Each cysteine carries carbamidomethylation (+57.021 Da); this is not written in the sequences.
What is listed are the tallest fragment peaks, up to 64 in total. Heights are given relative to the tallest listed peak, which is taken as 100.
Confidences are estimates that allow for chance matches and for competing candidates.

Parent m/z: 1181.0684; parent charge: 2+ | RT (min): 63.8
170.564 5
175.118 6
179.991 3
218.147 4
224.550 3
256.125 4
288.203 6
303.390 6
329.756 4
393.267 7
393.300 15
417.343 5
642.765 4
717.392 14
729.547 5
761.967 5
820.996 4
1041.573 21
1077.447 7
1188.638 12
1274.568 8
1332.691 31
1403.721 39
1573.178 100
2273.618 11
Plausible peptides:
  ITGENDGGDVAGSFGGPISVNELR, 90%
Molecular formula: C99H157N29O38
Theoretical neutral mass: 2360.1244 Da
Precursor error: -0.9 ppm
Intensity explained: 39%
Peak identities:
y1: 175.118
y2: 288.203
y6: 717.392
y10: 1041.573
y11: 1188.638
y13: 1332.691
y14: 1403.721

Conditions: The sample is from Schistosoma mansoni. Sample conditions: material: esophageal fragment of adult worm; time: adult, 45 days after mouse infection. Proteins were proteolysed with trypsin. Spectra from Q Exactive HF.